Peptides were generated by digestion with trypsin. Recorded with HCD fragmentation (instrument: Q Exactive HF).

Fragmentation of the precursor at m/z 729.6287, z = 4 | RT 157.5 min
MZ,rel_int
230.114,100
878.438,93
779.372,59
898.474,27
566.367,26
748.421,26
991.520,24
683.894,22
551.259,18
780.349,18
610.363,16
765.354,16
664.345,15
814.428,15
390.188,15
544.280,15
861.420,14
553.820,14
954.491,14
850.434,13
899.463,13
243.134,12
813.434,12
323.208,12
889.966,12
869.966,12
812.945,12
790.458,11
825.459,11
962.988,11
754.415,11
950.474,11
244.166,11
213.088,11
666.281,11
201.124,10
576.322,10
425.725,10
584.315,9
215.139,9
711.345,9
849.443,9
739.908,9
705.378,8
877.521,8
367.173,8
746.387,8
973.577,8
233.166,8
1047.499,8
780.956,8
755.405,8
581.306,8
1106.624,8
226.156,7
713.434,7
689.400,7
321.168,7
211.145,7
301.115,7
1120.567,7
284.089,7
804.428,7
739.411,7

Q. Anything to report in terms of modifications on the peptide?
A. Yes, as follows: deamidation on N7 and deamidation on Q14.

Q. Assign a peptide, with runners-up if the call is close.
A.
- LGEHNIN[Deamidated]VLEGNEQ[Deamidated]FIDAANIIKHPK - 95%

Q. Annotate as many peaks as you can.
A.
m/z 244.17: y2
m/z 1106.62: y10
m/z 553.82: y10^2
m/z 610.36: y11^2
m/z 683.89: y12^2
m/z 748.42: y13^2
m/z 812.95: y14^2
m/z 869.97: y15^2
m/z 898.47: y16^2
m/z 962.99: y17^2
m/z 551.26: b5
m/z 664.35: b6
m/z 779.37: b7
m/z 390.19: b7^2
m/z 878.44: b8
m/z 991.52: b9
m/z 1120.57: b10
m/z 226.16: y2-H2O
m/z 739.41: y13-H2O^2
m/z 739.91: y13-NH3^2
m/z 804.43: y14-NH3^2
m/z 889.97: y16-NH3^2
m/z 954.49: y17-NH3^2
m/z 861.42: b8-NH3
m/z 215.14: internal-LE-CO
m/z 243.13: internal-LE
m/z 301.12: internal-EGN

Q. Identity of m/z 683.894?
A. Ion y12^2 is the peak at m/z 683.894: the last 12 residues (FIDAANIIKHPK), charge 2+.

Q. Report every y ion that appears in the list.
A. y2, y10, y11, y12, y13, y14, y15, y16 and y17.